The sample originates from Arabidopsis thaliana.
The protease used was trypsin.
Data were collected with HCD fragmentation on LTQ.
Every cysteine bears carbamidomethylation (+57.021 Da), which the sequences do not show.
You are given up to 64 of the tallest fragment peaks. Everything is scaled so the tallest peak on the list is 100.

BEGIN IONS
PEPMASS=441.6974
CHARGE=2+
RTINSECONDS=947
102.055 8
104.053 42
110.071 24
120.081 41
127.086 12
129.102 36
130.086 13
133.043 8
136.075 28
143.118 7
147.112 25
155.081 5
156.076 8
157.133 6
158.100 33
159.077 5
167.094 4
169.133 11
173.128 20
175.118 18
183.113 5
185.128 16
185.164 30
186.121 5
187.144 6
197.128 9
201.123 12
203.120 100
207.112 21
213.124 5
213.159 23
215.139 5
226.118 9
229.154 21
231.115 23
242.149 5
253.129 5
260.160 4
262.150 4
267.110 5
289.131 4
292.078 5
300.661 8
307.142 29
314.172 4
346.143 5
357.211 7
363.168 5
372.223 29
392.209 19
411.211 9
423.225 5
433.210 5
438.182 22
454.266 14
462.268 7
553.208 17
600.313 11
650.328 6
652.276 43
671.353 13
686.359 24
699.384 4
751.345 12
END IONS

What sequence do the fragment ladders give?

The precursor's neutral mass is 881.380 Da, given m/z 441.6974 and charge 2+.

Stepping through the y ions from the C-terminus, beginning from water plus a proton (19.018):
y1 147.112: +128.094 = K
y2 307.142: +160.030 = C(+57.02)
y3 438.182: +131.040 = M
y4 553.208: +115.026 = D
y5 652.276: +99.068 = V
y6 751.345: +99.069 = V
From the end of the y ladder to the whole peptide (MH+): 131.04 = M

Record: peptide MVVDMCK, matched; mass 881.381 Da, calculated.

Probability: 99%
Ion assignments: 147.112 = y1 | 307.142 = y2 | 438.182 = y3 | 553.208 = y4 | 652.276 = y5 | 751.345 = y6 | 231.115 = b2 | 129.102 = y1-H2O | 130.086 = y1-NH3 | 289.131 = y2-H2O | 203.120 = a2 | 314.172 = VVD internal | 346.143 = VDM internal | 104.053 = immonium M | 133.043 = immonium C(cam)